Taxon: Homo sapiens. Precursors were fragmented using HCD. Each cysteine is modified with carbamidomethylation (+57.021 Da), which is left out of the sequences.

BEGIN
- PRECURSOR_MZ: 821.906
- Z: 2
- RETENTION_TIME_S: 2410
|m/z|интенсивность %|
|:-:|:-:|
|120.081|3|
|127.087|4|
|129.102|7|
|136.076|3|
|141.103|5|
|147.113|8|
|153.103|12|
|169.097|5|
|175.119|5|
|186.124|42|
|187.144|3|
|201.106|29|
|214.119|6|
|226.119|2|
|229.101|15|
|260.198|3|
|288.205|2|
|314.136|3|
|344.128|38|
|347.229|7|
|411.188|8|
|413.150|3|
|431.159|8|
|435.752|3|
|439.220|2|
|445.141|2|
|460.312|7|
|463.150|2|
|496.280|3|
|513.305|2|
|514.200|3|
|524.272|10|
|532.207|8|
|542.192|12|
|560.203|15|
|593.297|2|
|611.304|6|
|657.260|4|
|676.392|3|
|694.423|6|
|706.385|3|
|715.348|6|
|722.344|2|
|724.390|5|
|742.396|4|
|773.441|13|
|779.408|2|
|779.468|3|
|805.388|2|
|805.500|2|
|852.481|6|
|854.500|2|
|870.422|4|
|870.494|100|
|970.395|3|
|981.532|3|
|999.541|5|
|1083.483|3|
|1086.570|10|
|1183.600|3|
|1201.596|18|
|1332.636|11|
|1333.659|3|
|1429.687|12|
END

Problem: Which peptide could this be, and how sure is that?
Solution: NVPMDSEPPSEISLK
Confidence in the match: 99%
Other candidates: none

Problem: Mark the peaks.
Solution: y1 at 147.11, y2 at 260.20, y3 at 347.23, y4 at 460.31, y6 at 676.39, y7 at 773.44, y8 at 870.49, y8++ at 435.75, y9 at 999.54, y10 at 1086.57, y11 at 1201.60, y12 at 1332.64, y13 at 1429.69, y13++ at 715.35, b2 at 214.12, y1-H2O at 129.10, y8-H2O at 852.48, y9-H2O at 981.53, a2 at 186.12, int. PM-CO at 201.11, int. PM at 229.10, int. SEP at 314.14, int. PMD at 344.13, int. SEPP at 411.19, int. PMDS at 431.16, int. MDSE at 463.15, int. PPSEI at 524.27, int. PMDSE at 560.20, int. PPSEIS at 611.30, int. PMDSEP at 657.26

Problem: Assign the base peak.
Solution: The peak at m/z 870.494 is assigned to y8, which represents the last 8 residues (PPSEISLK), charge 1+.

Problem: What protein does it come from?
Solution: Coatomer subunit beta (COPB1, P53618), residues 13 to 27.

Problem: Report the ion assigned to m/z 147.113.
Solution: The peak at m/z 147.113 is the ion y1, which here means the last residue (K), charge 1+.